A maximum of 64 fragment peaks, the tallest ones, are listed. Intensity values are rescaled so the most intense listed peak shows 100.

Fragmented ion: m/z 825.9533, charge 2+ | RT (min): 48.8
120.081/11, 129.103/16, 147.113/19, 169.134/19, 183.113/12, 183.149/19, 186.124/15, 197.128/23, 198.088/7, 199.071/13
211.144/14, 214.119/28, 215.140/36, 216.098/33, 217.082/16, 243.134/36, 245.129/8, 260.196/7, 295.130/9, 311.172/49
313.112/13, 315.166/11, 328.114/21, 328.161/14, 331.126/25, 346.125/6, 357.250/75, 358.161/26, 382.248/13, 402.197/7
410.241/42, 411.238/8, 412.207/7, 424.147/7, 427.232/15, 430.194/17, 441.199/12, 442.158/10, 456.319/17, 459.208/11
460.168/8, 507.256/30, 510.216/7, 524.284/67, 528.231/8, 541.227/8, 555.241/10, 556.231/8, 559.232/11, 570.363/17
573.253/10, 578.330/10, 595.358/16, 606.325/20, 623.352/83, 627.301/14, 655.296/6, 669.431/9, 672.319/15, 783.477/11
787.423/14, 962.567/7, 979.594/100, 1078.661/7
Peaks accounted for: y9 (979.59); internal PVNVNV (623.35); y3 (357.25); internal PVNVN (524.28); internal NVP (311.17); internal NVPV (410.24); a2 (215.14); b2 (243.13); b3 (358.16); internal DTN (331.13); internal EDT-H2O (328.11); y1 (147.11); y5 (570.36); y4 (456.32); internal DTNV (430.19); y1-H2O (129.10); b6 (672.32); internal VNVN (427.23); internal NVN (328.16); internal DTN-H2O (313.11); b4-H2O (441.20); y7 (783.48); internal TNV (315.17); b4 (459.21); b5-H2O (555.24); b5 (573.25); y6 (669.43); internal EDTN (460.17); y9-NH3 (962.57); y2 (260.20); y10 (1078.66); internal EDT (346.13); b6-NH3 (655.30)
Top hit: LEDTNVPVNVNVPIK
Assignment confidence: confident, 99%
Lower-ranked matches: none in contention
Modifications: none
Theoretical neutral mass: 1649.8988 Da
Bond coverage: 12 of 14
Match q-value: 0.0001
Protein: Uncharacterized protein (CNMCM8927_000187, A0AAN5YJS6)
Position in protein: 37-51
Residues the ladder does not order: L1-E2, P7-V8

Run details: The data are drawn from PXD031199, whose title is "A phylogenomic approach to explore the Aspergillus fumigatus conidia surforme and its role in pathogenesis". Conditions of this sample: material: conidial surface peptides (trypsin shaving); medium: potato dextrose agar. Enzyme: trypsin. Spectra were acquired on Q Exactive HF.